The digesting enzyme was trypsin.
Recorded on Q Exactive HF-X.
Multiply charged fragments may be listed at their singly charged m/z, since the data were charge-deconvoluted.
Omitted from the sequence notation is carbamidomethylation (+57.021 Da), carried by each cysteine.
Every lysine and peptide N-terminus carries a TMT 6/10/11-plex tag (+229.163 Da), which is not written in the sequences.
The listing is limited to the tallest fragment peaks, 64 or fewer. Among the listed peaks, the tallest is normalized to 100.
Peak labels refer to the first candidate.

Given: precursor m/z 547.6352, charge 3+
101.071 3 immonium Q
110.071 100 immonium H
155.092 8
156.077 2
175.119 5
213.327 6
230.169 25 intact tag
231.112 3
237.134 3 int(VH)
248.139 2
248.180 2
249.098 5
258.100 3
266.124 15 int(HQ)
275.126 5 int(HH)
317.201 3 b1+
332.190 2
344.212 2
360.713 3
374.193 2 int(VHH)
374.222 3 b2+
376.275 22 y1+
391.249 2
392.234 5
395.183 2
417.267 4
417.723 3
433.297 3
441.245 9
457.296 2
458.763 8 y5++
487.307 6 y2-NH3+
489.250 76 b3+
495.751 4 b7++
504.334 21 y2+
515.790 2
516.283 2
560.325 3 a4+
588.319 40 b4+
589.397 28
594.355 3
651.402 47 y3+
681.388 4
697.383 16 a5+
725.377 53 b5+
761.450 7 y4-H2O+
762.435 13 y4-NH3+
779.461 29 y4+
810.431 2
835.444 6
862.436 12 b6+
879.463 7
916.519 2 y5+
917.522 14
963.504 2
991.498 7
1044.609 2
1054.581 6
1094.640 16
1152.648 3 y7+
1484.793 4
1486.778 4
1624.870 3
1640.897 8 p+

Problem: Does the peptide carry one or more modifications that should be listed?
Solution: Yes. To report: deamidation on N3.

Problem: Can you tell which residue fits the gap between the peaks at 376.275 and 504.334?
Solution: Peak-to-peak difference 128.059; matches glutamine (Q), residue mass 128.059.

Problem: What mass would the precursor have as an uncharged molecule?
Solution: 1639.884 Da, obtained as 3 × (m/z − 1.00728).

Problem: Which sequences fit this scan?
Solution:
- SGN[Deamidated]VHHQFQK (high, 99%)

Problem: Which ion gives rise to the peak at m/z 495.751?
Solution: The ion at m/z 495.751 is b7++, corresponding to the first 7 residues (SGNVHHQ), charge 2+.

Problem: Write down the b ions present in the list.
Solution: b1, b2, b3, b4, b5, b6 and b7.